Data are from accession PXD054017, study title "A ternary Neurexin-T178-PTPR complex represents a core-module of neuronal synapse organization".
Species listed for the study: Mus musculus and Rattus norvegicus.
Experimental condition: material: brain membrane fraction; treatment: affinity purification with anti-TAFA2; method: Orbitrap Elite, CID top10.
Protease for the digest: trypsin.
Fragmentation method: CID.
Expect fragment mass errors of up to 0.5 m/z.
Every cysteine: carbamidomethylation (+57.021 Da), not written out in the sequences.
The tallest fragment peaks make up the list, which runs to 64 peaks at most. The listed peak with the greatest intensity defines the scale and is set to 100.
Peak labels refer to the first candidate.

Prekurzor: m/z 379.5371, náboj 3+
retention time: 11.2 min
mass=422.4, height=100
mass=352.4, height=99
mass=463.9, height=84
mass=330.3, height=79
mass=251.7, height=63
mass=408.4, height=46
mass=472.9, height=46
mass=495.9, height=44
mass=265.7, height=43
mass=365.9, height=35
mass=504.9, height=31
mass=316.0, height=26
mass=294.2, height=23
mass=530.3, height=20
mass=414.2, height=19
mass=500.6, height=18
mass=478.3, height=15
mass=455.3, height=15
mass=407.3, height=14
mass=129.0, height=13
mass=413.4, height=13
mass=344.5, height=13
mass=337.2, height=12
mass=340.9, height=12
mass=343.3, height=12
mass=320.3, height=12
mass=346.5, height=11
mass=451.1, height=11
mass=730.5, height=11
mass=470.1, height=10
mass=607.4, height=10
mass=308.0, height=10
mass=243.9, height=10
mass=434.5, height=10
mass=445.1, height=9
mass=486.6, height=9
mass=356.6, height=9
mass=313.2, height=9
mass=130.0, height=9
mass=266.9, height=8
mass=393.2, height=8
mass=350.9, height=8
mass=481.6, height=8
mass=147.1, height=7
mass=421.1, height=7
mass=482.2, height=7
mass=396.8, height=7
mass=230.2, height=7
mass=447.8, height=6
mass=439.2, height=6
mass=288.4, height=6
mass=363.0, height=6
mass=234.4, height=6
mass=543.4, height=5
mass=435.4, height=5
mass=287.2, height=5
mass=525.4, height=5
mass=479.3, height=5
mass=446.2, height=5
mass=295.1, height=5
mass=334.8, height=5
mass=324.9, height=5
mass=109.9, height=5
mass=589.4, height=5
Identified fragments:
- 265.7: b4++
- 294.2: y2+ or b2+
- 330.3: b5++
- 365.9: b6++
- 393.2: b3+
- 407.3: y3+
- 413.4: b7-H2O++ or y7-H2O++
- 422.4: y7++ or b7++
- 478.3: y4+
- 479.3: y4+ isotope
- 495.9: b8++
- 500.6: y8++
- 530.3: b4+
- 607.4: y5+
- 730.5: b6+
Sequences that fit:
1. HRVHEALM[Oxidation]K (99%)
Elemental formula: C48H81N17O13S
Monoisotopic mass: 1135.5920 Da
Precursor error: -2.3 ppm
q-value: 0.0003